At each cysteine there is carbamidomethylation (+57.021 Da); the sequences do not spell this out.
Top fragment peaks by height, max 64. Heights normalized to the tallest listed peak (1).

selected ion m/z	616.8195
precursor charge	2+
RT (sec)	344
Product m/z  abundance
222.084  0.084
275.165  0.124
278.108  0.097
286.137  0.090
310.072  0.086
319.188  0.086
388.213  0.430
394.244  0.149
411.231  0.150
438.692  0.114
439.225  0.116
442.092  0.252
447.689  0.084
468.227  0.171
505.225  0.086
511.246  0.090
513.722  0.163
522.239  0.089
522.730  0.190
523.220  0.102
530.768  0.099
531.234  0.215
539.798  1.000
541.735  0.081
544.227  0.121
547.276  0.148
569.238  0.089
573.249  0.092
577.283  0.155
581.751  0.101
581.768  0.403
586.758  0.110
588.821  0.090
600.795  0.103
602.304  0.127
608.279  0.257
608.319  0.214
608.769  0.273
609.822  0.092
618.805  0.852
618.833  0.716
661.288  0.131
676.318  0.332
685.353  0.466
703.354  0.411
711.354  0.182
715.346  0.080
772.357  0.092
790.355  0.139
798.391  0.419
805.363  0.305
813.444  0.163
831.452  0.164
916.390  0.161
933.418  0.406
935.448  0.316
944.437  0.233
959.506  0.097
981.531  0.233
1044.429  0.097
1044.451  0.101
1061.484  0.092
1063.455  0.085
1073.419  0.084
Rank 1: TATQKTVDGPSK
Assignment confidence: 75%
Annotation: y4 at 388.213; y6 at 602.304; precursor-17^2 at 608.319; y7-18 at 685.353; y7 at 703.354; y8-18 at 813.444; y8 at 831.452; y9 at 959.506

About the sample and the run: Digestion enzyme: trypsin. Acquisition instrument: timsTOF Pro.